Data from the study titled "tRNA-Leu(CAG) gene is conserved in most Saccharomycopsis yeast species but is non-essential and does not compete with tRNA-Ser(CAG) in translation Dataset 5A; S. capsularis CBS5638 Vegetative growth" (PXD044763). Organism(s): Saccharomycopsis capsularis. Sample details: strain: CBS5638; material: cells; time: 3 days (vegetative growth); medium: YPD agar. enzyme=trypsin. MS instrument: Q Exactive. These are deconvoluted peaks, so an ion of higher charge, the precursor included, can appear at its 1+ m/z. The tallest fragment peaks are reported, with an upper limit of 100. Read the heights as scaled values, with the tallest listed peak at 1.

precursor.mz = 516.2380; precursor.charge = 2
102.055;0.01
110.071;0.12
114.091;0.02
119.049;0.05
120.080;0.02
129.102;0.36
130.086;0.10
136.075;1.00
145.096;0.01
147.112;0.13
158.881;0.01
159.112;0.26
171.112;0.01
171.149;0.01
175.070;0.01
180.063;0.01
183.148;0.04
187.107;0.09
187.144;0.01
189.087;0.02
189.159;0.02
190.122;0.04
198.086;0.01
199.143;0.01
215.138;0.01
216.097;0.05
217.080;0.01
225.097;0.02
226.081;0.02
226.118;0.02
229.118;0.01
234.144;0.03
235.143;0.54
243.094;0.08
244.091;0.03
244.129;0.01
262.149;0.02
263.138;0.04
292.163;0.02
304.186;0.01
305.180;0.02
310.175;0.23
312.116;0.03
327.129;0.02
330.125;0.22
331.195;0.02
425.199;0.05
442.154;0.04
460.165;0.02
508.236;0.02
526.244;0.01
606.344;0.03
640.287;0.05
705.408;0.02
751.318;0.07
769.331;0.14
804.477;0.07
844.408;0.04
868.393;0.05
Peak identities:
147.112  y1
310.175  y2
425.199  y3
526.244  y4
640.287  y5
769.331  y6
263.138  b2
129.102  y1-H2O
130.086  y1-NH3
292.163  y2-H2O
508.236  y4-H2O
751.318  y6-H2O
235.143  a2
189.087  int TD-CO
198.086  int NT-H2O
216.097  int NT
217.080  int TD
226.081  int EN-H2O
244.091  int EN
460.165  int ENTD
102.055  imm(E)
136.075  imm(Y)
Likeliest peptide: VYENTDYK
ID confidence: firm
Close rivals: none
Modifications: none
Error: +0.7 ppm
Matched intensity: 66%
Bonds covered: 6 of 7
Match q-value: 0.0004
Protein: Alpha-mannosidase (DASC09_052720, A0AAV5QSU6)
Order not shown by the fragments: V1-Y2